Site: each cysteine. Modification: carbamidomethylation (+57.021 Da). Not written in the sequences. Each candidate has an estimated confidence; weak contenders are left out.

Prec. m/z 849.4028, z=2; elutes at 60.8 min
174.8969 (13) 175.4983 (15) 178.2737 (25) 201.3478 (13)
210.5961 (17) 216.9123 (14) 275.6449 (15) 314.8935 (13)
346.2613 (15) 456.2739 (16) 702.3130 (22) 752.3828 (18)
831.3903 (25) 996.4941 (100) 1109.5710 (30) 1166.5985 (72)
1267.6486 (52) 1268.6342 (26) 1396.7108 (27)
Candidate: GPM[Oxidation]ETGLFPGSNATFR - 0.90
Modified residues: oxidation on M3 | Elemental formula: C74H112N20O24S | Precursor mass error: +1.8 ppm | Matched intensity: 61% | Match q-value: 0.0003 | Order not fixed by the main ion series: G1-M3, F8-P9, G10-R16
Matched peaks: 702.3130: b7, 752.3828: y7, 996.4941: y9, 1109.5710: y10, 1166.5985: y11, 1267.6486: y12, 1396.7108: y13

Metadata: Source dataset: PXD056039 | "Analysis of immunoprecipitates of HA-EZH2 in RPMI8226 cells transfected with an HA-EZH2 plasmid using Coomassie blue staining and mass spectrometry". Species: Homo sapiens. Sample details: strain: RPMI8226; material: myeloma cell line immunoprecipitate; genotype: transfected with HA-EZH2 plasmid; treatment: anti-HA immunoprecipitation (bait HA-EZH2); extract: anti-HA immunoprecipitate, SDS-PAGE gel band, trypsin digest. The protease here was trypsin. Instrument: LTQ Orbitrap; fragmentation: HCD.